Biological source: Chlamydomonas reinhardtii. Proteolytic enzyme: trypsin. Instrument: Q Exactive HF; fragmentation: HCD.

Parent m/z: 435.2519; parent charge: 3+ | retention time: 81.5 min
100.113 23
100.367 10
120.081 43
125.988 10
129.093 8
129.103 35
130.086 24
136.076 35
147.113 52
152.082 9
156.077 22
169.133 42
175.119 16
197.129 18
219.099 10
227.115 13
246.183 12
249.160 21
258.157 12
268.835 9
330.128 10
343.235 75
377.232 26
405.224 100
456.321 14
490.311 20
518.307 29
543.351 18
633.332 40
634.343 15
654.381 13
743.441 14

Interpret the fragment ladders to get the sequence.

The precursor is at m/z 435.2519, its charge is 3+, and its neutral mass is 1302.734 Da.

y series, C-terminal residue first, counted from water plus a proton (19.018):
y1 147.113: +128.095 = K
y2 246.183: +99.070 = V
y3 343.235: +97.052 = P
y4 456.321: +113.086 = L/I
y5 543.351: +87.030 = S
Delta mass, final y ion to intact peptide (MH+): 760.39 = a gap, not read here

b series, N-terminal end first, starting from the mass of a proton (1.007):
b2 258.157: +257.150 = a gap that may be E + K, or R + T (this step gives no order)
b3 405.224: +147.067 = F
b4 518.307: +113.083 = L/I
b5 633.332: +115.025 = D

Between the cleavages of b 633.332 and y 543.351, by the precursor mass: 128.07 = Q

Sequence with mass gaps: [257.150 Da]FLDQSLPVK. L = Leu or Ile.

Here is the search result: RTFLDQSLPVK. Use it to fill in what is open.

Gap 257.150 -> RT (257.149)
Its calculated mass is 1302.730 Da, and the precursor gives 1302.734.

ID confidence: secure
Peak annotations: 147.11 (y1) | 246.18 (y2) | 343.24 (y3) | 456.32 (y4) | 543.35 (y5) | 258.16 (b2) | 405.22 (b3) | 518.31 (b4) | 633.33 (b5) | 129.10 (y1-H2O) | 130.09 (y1-NH3) | 654.38 (y6-NH3) | 377.23 (a3) | 490.31 (a4) | 169.13 (internal PV-CO) | 197.13 (internal PV) | 120.08 (immonium F)